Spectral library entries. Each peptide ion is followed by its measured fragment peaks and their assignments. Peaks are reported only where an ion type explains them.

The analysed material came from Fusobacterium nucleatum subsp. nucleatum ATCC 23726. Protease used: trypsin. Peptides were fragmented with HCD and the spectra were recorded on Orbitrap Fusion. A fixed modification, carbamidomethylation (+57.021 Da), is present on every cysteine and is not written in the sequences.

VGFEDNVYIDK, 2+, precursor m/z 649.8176
<pre>
pic 120.081 intensité 999 (imm F);
pic 129.102 intensité 139 (a(2));
pic 130.086 intensité 77 (y(1)-NH3);
pic 136.076 intensité 147 (imm Y);
pic 147.113 intensité 160 (y(1));
pic 157.097 intensité 126 (b(2));
pic 244.130 intensité 49 (y(2)-H2O);
pic 262.140 intensité 409 (y(2));
pic 304.166 intensité 38 (b(3));
pic 329.146 intensité 232 (int. DNV);
pic 341.110 intensité 69 (int. EDN-H2O);
pic 359.121 intensité 105 (int. EDN);
pic 375.225 intensité 222 (y(3));
pic 377.182 intensité 48 (int. NVY);
pic 392.147 intensité 37 (int. FED);
pic 458.189 intensité 103 (int. EDNV);
pic 492.210 intensité 85 (int. DNVY);
pic 506.188 intensité 31 (int. FEDN);
pic 538.288 intensité 456 (y(4));
pic 637.357 intensité 67 (y(5));
pic 645.255 intensité 86 (b(6)-NH3);
pic 662.280 intensité 51 (b(6));
pic 751.400 intensité 115 (y(6));
pic 849.405 intensité 34 (y(7)-NH3);
pic 866.428 intensité 220 (y(7));
pic 977.461 intensité 75 (y(8)-H2O);
pic 995.470 intensité 194 (y(8));
pic 1199.560 intensité 166 (y(10))
</pre>
Confidence: 0.99

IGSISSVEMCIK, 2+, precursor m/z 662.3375
<pre>
pic 129.102 intensité 501 (y(1)-H2O);
pic 130.086 intensité 161 (y(1)-NH3);
pic 133.043 intensité 59 (imm C(cam));
pic 143.118 intensité 91 (a(2));
pic 147.113 intensité 284 (y(1));
pic 171.113 intensité 449 (b(2));
pic 230.150 intensité 87 (a(3));
pic 240.135 intensité 531 (b(3)-H2O);
pic 258.145 intensité 604 (b(3));
pic 260.197 intensité 264 (y(2));
pic 270.145 intensité 58 (int. SIS-H2O);
pic 288.156 intensité 72 (int. SIS);
pic 316.151 intensité 64 (int. SVE);
pic 345.178 intensité 82 (int. GSIS);
pic 353.219 intensité 60 (b(4)-H2O);
pic 403.111 intensité 74 (int. EMC-H2O);
pic 403.198 intensité 194 (y(3)-NH3);
pic 420.228 intensité 434 (y(3));
pic 421.122 intensité 119 (int. EMC);
pic 458.262 intensité 95 (b(5));
pic 551.268 intensité 422 (y(4));
pic 680.312 intensité 370 (y(5));
pic 779.380 intensité 194 (y(6));
pic 866.412 intensité 400 (y(7));
pic 935.436 intensité 67 (y(8)-H2O);
pic 953.444 intensité 999 (y(8));
pic 1066.531 intensité 107 (y(9));
pic 1153.561 intensité 87 (y(10));
pic 1210.582 intensité 237 (y(11))
</pre>
Confidence: 0.99